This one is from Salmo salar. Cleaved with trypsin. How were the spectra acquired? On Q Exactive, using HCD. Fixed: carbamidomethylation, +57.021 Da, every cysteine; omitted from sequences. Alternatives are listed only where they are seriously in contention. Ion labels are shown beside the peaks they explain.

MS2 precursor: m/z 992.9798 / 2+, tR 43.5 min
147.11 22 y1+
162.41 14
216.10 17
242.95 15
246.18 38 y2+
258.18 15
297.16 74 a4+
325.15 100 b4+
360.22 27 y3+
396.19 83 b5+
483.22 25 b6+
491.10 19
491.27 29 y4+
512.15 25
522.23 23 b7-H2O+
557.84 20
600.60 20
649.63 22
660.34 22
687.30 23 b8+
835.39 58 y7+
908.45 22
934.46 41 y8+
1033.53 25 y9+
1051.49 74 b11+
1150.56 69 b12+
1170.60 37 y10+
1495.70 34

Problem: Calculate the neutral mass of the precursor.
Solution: 1983.945 Da, the result of (m/z minus 1.00728) times 2.

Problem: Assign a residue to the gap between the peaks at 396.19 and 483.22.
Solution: Gap: 87.03 | Match: serine (S) | Residue mass: 87.03

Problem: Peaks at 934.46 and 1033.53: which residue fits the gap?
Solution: The gap amounts to 99.07; the matching residue is valine (V) at residue mass 99.07.

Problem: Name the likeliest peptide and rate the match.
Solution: [Gln->pyro-Glu]-QGGVASGFQHVVTNEMNVK
Assignment confidence: 0.99

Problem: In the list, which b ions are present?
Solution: b4, b5, b6, b8, b11 and b12.